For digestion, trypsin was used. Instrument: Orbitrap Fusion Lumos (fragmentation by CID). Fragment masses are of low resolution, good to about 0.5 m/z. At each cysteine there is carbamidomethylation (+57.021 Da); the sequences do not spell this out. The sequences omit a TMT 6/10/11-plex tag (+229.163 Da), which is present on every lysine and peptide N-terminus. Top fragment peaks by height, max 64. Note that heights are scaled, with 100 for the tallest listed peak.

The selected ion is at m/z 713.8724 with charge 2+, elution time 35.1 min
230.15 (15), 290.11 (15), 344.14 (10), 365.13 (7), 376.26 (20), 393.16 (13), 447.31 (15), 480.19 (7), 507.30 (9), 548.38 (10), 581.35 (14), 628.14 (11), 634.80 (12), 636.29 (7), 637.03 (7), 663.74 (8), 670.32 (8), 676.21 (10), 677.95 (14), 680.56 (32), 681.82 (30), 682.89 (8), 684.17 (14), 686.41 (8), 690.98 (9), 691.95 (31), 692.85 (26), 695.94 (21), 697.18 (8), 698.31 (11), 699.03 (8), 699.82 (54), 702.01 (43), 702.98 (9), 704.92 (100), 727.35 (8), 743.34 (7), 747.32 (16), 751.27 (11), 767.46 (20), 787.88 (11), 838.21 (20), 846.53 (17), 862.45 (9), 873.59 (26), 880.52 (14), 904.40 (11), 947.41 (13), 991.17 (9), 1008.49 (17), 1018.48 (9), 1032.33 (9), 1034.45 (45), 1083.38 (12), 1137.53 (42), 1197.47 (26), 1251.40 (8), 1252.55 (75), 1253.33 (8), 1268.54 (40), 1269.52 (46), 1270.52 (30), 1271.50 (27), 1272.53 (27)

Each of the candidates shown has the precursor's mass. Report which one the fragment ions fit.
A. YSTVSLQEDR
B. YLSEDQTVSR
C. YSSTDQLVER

Candidate A, YSTVSLQEDR.

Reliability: 99%
Labelled peaks: 290.11 y2; 747.32 y6; 846.53 y7; 947.41 y8; 1034.45 y9; 393.16 b1; 480.19 b2; 581.35 b3; 767.46 b5; 880.52 b6; 1008.49 b7; 1137.53 b8; 1252.55 b9; 862.45 b6-H2O; 704.92 p-H2O^2